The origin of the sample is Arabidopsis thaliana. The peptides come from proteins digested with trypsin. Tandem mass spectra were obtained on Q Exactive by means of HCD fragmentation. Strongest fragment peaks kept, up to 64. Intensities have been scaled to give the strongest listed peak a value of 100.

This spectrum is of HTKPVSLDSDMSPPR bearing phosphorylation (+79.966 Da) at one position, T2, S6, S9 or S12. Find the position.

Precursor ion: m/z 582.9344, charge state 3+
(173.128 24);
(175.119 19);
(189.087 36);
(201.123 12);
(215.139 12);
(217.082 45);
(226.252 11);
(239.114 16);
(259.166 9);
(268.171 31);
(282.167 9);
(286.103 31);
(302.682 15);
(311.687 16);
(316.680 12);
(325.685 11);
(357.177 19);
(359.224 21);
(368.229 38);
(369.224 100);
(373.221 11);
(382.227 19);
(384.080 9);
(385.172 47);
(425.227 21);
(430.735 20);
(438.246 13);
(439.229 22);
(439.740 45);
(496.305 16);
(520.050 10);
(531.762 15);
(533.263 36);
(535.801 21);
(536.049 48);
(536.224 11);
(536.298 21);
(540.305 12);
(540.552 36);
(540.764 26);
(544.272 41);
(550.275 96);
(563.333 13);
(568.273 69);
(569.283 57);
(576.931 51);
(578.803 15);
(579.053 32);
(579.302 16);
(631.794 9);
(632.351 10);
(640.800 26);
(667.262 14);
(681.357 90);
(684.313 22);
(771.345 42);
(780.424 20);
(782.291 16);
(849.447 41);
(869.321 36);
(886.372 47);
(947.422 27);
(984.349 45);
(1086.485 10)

The site that agrees with y4 at 536.224, y5 at 667.262 and y6 at 782.291 is S12 and not S9. Modification at S12 explains b8++ at 439.740, y7 at 869.321 and y8 at 984.349; modification at S6 does not. Ion evidence (b8++ at 439.740, y7 at 869.321 and y8 at 984.349) fits S12, not T2. It is on S12, making the peptide HTKPVSLDSDMS[Phospho]PPR.

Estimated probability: 0.99
Annotation:
* 175.119 = y1
* 369.224 = y3
* 536.224 = y4
* 667.262 = y5
* 782.291 = y6
* 869.321 = y7
* 984.349 = y8
* 239.114 = b2
* 563.333 = b5
* 282.167 = b5++
* 325.685 = b6++
* 382.227 = b7++
* 439.740 = b8++
* 438.246 = y4-H3PO4
* 569.283 = y5-H3PO4
* 684.313 = y6-H3PO4
* 771.345 = y7-H3PO4
* 886.372 = y8-H3PO4
* 1086.485 = y10-H3PO4
* 632.351 = b6-H2O
* 316.680 = b6-H2O++
* 373.221 = b7-H2O++
* 430.735 = b8-H2O++
* 531.762 = b10-H2O++
* 640.800 = b12-H3PO4++
* 550.275 = precursor-H3PO4+++
* 576.931 = precursor-H2O+++
* 173.128 = int(SL-CO)
* 201.123 = int(SL)